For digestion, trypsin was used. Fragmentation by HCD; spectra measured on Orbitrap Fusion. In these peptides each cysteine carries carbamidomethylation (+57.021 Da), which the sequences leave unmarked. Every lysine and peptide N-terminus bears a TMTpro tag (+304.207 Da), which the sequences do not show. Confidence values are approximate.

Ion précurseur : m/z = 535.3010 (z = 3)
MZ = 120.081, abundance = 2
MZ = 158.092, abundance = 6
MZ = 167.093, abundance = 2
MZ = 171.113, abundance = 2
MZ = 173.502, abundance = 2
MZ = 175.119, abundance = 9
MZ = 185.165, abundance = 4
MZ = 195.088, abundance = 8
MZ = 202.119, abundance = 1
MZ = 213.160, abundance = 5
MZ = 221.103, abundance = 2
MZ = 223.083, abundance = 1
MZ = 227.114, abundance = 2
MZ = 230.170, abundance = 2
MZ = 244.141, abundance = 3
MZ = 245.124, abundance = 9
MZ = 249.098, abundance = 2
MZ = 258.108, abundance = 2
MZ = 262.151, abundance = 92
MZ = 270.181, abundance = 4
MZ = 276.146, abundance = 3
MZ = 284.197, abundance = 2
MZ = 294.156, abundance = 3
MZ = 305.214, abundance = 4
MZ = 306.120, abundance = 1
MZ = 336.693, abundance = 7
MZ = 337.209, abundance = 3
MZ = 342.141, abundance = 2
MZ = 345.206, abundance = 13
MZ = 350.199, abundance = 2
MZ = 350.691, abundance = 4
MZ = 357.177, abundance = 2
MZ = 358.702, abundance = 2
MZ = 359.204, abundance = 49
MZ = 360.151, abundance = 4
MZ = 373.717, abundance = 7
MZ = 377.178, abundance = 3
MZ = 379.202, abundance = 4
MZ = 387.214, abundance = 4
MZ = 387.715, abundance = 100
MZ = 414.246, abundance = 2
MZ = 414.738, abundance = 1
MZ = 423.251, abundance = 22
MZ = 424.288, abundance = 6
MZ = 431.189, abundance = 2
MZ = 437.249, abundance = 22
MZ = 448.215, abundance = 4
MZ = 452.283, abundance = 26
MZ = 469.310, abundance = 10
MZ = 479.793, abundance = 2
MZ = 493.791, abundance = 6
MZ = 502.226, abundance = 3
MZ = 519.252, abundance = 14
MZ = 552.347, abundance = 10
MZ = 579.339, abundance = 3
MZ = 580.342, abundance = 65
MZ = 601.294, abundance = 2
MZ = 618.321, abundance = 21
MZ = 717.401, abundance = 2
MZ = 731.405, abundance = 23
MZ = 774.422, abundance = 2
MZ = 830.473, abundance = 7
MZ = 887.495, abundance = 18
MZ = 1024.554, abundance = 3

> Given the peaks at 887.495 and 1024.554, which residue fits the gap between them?
Gap of 137.059 observed, consistent with residue mass 137.059 for histidine (H).

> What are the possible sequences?
#1 FQHGVIVAADSR (0.99)

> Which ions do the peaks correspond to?
120.081 immonium F, 158.092 y1-NH3+, 167.093 internal HG-CO, 171.113 internal VA, 175.119 y1+, 185.165 internal VI-CO, 195.088 internal HG, 213.160 internal VI, 244.141 y2-H2O+, 245.124 y2-NH3+, 258.108 internal AAD, 262.151 y2+, 270.181 internal GVI, 284.197 internal IVA, 294.156 internal HGV, 305.214 intact tag, 350.199 b3-H2O++, 350.691 b3-NH3++, 357.177 internal VAAD, 359.204 b3++, 360.151 y3-NH3+, 377.178 y3+, 379.202 b4-NH3++, 387.715 b4++, 424.288 a1+, 431.189 y4-NH3+, 437.249 b5++, 448.215 y4+, 452.283 b1+, 493.791 b6++, 502.226 y5-NH3+, 519.252 y5+, 552.347 a2+, 580.342 b2+, 601.294 y6-NH3+, 618.321 y6+, 717.401 b3+, 731.405 y7+, 774.422 b4+, 830.473 y8+, 887.495 y9+, 1024.554 y10+

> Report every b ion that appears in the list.
b1, b2, b3, b4, b5 and b6.

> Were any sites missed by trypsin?
Zero.